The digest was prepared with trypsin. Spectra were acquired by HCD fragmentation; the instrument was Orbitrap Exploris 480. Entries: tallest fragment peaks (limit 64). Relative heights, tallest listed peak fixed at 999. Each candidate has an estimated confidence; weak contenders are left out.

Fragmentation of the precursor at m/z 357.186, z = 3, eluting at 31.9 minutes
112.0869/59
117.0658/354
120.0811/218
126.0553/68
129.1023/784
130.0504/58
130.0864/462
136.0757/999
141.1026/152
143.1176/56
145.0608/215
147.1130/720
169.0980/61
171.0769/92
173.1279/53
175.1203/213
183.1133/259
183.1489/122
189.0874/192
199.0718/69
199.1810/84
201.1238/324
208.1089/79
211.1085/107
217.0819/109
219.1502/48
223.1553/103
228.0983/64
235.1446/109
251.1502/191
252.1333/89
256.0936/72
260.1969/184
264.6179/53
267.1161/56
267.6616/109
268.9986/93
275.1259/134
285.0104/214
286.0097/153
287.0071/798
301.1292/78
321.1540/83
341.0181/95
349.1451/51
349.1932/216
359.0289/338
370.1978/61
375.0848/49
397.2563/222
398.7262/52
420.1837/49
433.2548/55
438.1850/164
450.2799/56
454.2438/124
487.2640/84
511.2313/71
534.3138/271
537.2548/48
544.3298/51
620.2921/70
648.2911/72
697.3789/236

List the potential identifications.
GSEVYHHLK
Assignment confidence: high, 99%
Close rivals: none in contention

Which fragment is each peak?
| m/z | ion |
|---|---|
| 117.07 | a2 |
| 129.10 | y1-H2O |
| 130.09 | y1-NH3 |
| 136.08 | Imm-Y |
| 145.06 | b2 |
| 147.11 | y1 |
| 256.09 | b3-H2O |
| 260.20 | y2 |
| 267.66 | y4++ |
| 349.19 | y5++ |
| 397.26 | y3 |
| 398.73 | y6++ |
| 454.24 | y7-H2O++ |
| 534.31 | y4 |
| 537.25 | internal VYHH |
| 697.38 | y5 |

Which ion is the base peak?
That peak, m/z 136.0757, is Imm-Y: the immonium ion of tyrosine.

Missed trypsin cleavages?
Zero missed sites.